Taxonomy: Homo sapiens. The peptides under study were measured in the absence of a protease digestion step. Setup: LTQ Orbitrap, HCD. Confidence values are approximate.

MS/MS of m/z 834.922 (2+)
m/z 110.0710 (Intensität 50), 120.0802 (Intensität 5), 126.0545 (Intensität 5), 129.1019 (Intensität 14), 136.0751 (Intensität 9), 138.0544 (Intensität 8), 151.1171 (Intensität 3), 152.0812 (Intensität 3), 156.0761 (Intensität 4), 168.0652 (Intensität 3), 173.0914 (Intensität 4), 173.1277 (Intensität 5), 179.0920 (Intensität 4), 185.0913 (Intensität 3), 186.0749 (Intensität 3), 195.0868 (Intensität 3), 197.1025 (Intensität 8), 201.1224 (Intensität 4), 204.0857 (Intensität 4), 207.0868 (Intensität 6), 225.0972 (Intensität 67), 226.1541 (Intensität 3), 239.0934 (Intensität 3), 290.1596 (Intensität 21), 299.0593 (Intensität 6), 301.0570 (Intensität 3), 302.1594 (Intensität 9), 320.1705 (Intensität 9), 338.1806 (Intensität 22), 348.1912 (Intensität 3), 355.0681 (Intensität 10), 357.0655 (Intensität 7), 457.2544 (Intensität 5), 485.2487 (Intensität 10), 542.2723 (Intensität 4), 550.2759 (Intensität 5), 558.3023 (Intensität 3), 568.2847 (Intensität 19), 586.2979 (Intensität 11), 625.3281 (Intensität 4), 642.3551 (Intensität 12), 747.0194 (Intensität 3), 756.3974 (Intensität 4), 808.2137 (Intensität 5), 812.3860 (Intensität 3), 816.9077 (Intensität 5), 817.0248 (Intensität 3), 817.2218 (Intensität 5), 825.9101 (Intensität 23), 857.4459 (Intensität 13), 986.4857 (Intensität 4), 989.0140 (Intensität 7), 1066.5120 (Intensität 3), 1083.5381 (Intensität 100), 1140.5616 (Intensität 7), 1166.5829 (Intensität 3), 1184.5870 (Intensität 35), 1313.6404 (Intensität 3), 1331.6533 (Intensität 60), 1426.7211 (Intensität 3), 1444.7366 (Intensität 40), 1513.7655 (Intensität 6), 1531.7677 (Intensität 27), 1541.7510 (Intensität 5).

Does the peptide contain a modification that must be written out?
None.

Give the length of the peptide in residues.
Its length is 15 residues.

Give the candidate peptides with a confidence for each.
HSIFTPETNPRAGLE, firm

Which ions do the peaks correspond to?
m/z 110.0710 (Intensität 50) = H immonium, 120.0802 (Intensität 5) = F immonium, 126.0545 (Intensität 5) = ?, 129.1019 (Intensität 14) = ?, 136.0751 (Intensität 9) = ?, 138.0544 (Intensität 8) = ?, 151.1171 (Intensität 3) = ?, 152.0812 (Intensität 3) = ?, 156.0761 (Intensität 4) = ?, 168.0652 (Intensität 3) = ?, 173.0914 (Intensität 4) = ?, 173.1277 (Intensität 5) = int(SI-CO), 179.0920 (Intensität 4) = ?, 185.0913 (Intensität 3) = ?, 186.0749 (Intensität 3) = ?, 195.0868 (Intensität 3) = ?, 197.1025 (Intensität 8) = a2, 201.1224 (Intensität 4) = int(SI), 204.0857 (Intensität 4) = ?, 207.0868 (Intensität 6) = b2-H2O, 225.0972 (Intensität 67) = b2, 226.1541 (Intensität 3) = ?, 239.0934 (Intensität 3) = ?, 290.1596 (Intensität 21) = ?, 299.0593 (Intensität 6) = ?, 301.0570 (Intensität 3) = ?, 302.1594 (Intensität 9) = ?, 320.1705 (Intensität 9) = b3-H2O, 338.1806 (Intensität 22) = b3, 348.1912 (Intensität 3) = int(SIF), 355.0681 (Intensität 10) = ?, 357.0655 (Intensität 7) = ?, 457.2544 (Intensität 5) = a4, 485.2487 (Intensität 10) = b4, 542.2723 (Intensität 4) = y10^2+, 550.2759 (Intensität 5) = ?, 558.3023 (Intensität 3) = a5, 568.2847 (Intensität 19) = b5-H2O, 586.2979 (Intensität 11) = b5, 625.3281 (Intensität 4) = y6-NH3, 642.3551 (Intensität 12) = y6, 747.0194 (Intensität 3) = ?, 756.3974 (Intensität 4) = y7, 808.2137 (Intensität 5) = ?, 812.3860 (Intensität 3) = b7, 816.9077 (Intensität 5) = ?, 817.0248 (Intensität 3) = ?, 817.2218 (Intensität 5) = ?, 825.9101 (Intensität 23) = p-H2O^2+, 857.4459 (Intensität 13) = y8, 986.4857 (Intensität 4) = y9, 989.0140 (Intensität 7) = ?, 1066.5120 (Intensität 3) = y10-NH3, 1083.5381 (Intensität 100) = y10, 1140.5616 (Intensität 7) = ?, 1166.5829 (Intensität 3) = y11-H2O, 1184.5870 (Intensität 35) = y11, 1313.6404 (Intensität 3) = y12-H2O, 1331.6533 (Intensität 60) = y12, 1426.7211 (Intensität 3) = y13-H2O, 1444.7366 (Intensität 40) = y13, 1513.7655 (Intensität 6) = y14-H2O, 1531.7677 (Intensität 27) = y14, 1541.7510 (Intensität 5) = ?.

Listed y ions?
y6, y7, y8, y9, y10, y11, y12, y13 and y14.

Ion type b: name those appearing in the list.
b2, b3, b4, b5 and b7.